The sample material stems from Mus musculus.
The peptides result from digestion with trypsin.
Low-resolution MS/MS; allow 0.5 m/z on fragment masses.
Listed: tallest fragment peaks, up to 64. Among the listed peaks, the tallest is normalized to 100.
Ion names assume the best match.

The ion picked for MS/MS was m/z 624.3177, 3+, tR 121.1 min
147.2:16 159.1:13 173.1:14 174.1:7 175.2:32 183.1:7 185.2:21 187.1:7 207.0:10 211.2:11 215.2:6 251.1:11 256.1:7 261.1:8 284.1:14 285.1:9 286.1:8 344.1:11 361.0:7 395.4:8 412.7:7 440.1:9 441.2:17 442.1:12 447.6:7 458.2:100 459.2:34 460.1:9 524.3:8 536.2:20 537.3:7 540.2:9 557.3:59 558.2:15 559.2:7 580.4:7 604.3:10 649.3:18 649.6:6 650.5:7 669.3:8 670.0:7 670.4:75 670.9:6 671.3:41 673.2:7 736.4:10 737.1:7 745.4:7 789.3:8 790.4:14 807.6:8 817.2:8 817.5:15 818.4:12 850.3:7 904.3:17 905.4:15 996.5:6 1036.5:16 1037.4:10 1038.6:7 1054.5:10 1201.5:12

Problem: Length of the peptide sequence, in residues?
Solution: Residues: 16.

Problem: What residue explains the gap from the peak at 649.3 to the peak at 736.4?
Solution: Measured gap 87.1 versus residue mass 87.0: a match to serine (S).

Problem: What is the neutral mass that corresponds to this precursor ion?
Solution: Applying (m/z − 1.00728) × 3 yields 1869.931 Da.

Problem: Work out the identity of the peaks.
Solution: [(159.1, "W immonium"), (175.2, "y1"), (344.1, "y2-NH3"), (361.0, "y2"), (441.2, "y3-NH3"), (458.2, "y3"), (459.2, "y3 13C"), (536.2, "b5"), (537.3, "b5 13C"), (540.2, "y4-NH3"), (557.3, "y4"), (558.2, "y4 13C"), (649.3, "b6"), (670.4, "y5"), (736.4, "b7"), (737.1, "y12^2"), (789.3, "b8-H2O"), (817.5, "y6"), (850.3, "y14^2"), (904.3, "y7"), (1036.5, "b10-H2O"), (1037.4, "b10-H2O 13C"), (1054.5, "b10"), (1201.5, "b11")]

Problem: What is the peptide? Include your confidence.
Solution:
* NGNLHISAC[Carbamidomethyl]SFLVPWR [very high]

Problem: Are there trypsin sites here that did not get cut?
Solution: No site was missed.

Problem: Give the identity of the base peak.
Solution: m/z 458.2 is y3: the last 3 residues (PWR), charge 1+.

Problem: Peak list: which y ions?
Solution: y1, y2, y3, y4, y5, y6, y7, y12 and y14.

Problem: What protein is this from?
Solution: Metalloproteinase inhibitor 1 (Timp1, P12032), residues 115 to 130.